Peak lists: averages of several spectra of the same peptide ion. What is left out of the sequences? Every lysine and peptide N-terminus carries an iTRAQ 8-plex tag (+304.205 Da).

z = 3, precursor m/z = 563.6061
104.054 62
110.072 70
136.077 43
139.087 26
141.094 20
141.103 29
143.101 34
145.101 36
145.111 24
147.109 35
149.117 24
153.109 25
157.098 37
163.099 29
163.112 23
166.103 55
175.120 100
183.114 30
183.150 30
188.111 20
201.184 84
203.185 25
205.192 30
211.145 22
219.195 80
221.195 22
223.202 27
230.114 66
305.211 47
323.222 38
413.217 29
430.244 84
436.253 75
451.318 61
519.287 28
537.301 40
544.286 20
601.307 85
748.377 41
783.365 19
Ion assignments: y1 +R = 175.120; y4 +PAS = 430.244; y5 +N = 544.286; y6 +G = 601.307; y7 +F = 748.377; b1 +M = 436.253; b2 +T = 537.301; b4 +MD = 783.365; y4-NH3 = 413.217; b2-H2O = 519.287; immonium M = 104.054; tag ion = 305.211
Top candidate: MTMDGTFGNPASR - 0.99
Calculated monoisotopic mass: 1687.7965 Da

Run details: Organism: Escherichia coli. Fragmented by HCD.